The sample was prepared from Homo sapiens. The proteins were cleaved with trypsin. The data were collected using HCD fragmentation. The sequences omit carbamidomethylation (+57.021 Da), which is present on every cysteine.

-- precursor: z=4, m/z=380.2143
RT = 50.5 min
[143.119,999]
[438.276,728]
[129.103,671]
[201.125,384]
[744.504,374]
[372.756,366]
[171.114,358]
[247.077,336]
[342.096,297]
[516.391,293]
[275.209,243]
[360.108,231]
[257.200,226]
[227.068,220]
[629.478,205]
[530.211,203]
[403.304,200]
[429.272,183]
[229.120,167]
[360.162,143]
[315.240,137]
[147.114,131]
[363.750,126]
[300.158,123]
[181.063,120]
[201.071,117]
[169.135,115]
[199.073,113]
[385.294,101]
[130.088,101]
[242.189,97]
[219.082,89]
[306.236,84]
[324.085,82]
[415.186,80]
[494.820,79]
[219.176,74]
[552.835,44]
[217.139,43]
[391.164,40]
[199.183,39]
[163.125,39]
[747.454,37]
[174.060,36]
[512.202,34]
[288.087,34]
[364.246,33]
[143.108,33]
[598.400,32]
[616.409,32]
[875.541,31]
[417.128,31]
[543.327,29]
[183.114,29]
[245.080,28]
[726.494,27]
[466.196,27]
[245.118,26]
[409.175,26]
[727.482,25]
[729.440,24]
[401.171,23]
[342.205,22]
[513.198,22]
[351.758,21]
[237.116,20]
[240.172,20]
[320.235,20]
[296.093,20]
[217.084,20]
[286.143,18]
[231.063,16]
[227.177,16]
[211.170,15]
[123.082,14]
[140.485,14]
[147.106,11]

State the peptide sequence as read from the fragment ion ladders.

The 4+ precursor at m/z 380.2143 corresponds to a neutral mass of 1516.828 Da.

y ladder (C-terminus first), start = water + proton (19.018):
y1 147.114: +128.096 = K
y2 275.209: +128.095 = K
y3 403.304: +128.095 = K
y4 516.391: +113.087 = L/I
y5 629.478: +113.087 = L/I
y6 744.504: +115.026 = D
y7 875.541: +131.037 = M
What is left from the last y ion to MH+: 642.29 = a gap of unknown composition

Reading from the N-terminal end, the b series starts at a proton (1.007):
b2 171.114: +170.107 = possibly A + V, or G + L/I (order not shown)
b3 300.158: +129.044 = E
b4 415.186: +115.028 = D
b5 530.211: +115.025 = D

b 530.211 plus y 875.541 differs from the neutral mass plus two protons by 113.09 = L/I

Putting the steps together: (170.107 Da)EDDLMDLLKKK. This is not a full sequence. Read L as L or I.

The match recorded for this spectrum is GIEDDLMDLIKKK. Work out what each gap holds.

Gap 170.107 -> GI (170.106)
Whole peptide: calculated 1516.817 Da, measured 1516.828.

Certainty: 0.99
Labelled peaks: 129.103 y1-H2O, 130.088 y1-NH3, 143.119 a2, 147.114 y1, 171.114 b2, 199.183 int LI-CO, 201.125 int DL-CO, 217.084 int ED-CO, 219.082 int MD-CO, 227.068 int ED-H2O, 227.177 int LI, 229.120 int DL, 231.063 int DD, 242.189 int IK, 245.080 int ED, 247.077 int MD, 257.200 y2-H2O, 275.209 y2, 300.158 b3, 315.240 y5²⁺, 342.096 int EDD-H2O, 342.205 int DLI, 360.108 int EDD, 360.162 int DLM, 363.750 y6-H2O²⁺, 364.246 y6-NH3²⁺, 372.756 y6²⁺, 385.294 y3-H2O, 403.304 y3, 415.186 b4, 429.272 y7-H2O²⁺, 438.276 y7²⁺, 494.820 y8²⁺, 512.202 b5-H2O, 516.391 y4, 530.211 b5, 543.327 y9-H2O²⁺, 629.478 y5, 726.494 y6-H2O, 727.482 y6-NH3, 744.504 y6, 875.541 y7